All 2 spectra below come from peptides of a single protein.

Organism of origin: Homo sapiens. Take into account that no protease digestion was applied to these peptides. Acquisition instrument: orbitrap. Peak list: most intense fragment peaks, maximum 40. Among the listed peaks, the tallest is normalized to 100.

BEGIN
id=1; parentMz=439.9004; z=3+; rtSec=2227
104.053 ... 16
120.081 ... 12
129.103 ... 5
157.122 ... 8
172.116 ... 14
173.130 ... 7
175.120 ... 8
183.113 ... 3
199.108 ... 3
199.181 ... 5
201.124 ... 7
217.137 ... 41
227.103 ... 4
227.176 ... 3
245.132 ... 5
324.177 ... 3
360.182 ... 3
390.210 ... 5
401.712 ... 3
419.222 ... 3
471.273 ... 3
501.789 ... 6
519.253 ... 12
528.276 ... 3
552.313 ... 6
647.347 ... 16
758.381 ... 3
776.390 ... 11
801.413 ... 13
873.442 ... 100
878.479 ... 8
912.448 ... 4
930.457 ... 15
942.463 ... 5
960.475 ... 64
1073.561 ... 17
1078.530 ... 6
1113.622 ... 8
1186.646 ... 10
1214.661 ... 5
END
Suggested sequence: MIISPERLDPF (confident)
Fragment ions: [(647.347, "y5"), (324.177, "y5 2+"), (776.390, "y6"), (873.442, "y7"), (960.475, "y8"), (1073.561, "y9"), (1186.646, "y10"), (245.132, "b2"), (528.276, "b9 2+"), (758.381, "y6-H2O"), (942.463, "y8-H2O"), (217.137, "a2"), (173.130, "internal-IS-CO"), (183.113, "internal-IS-H2O"), (199.108, "internal-PE-CO"), (199.181, "internal-II-CO"), (201.124, "internal-IS"), (227.103, "internal-PE"), (227.176, "internal-II"), (104.053, "imm M"), (120.081, "imm F")]

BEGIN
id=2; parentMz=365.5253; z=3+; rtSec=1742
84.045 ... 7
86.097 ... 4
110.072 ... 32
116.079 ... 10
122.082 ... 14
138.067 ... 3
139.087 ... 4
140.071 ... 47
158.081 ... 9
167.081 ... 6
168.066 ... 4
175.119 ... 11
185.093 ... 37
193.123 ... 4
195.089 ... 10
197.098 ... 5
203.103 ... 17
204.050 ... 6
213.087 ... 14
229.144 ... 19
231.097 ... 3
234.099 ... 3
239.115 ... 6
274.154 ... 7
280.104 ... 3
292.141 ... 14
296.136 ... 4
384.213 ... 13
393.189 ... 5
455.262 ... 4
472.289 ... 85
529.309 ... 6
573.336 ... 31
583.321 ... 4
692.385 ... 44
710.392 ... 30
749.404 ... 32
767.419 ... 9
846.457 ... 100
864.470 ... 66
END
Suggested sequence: ETPGHTPSLR (confident)
Fragment ions: [(175.119, "y1"), (472.289, "y4"), (573.336, "y5"), (710.392, "y6"), (767.419, "y7"), (384.213, "y7 2+"), (864.470, "y8"), (231.097, "b2"), (455.262, "y4-NH3"), (692.385, "y6-H2O"), (749.404, "y7-H2O"), (846.457, "y8-H2O"), (213.087, "b2-H2O"), (203.103, "a2"), (167.081, "internal-PS-H2O"), (185.093, "internal-PS"), (195.089, "internal-GH"), (239.115, "internal-HT"), (292.141, "internal-PGH"), (296.136, "internal-GHT"), (393.189, "internal-TPGH"), (84.045, "imm E-H2O"), (86.097, "imm L/I"), (110.072, "imm H")]

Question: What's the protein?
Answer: Splicing factor 3B subunit 1 (SF3B1, O75533).

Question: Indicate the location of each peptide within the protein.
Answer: MIISPERLDPF (126-136), ETPGHTPSLR (222-231).

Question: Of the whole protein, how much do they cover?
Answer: 21 of 1304 residues, which is 2%.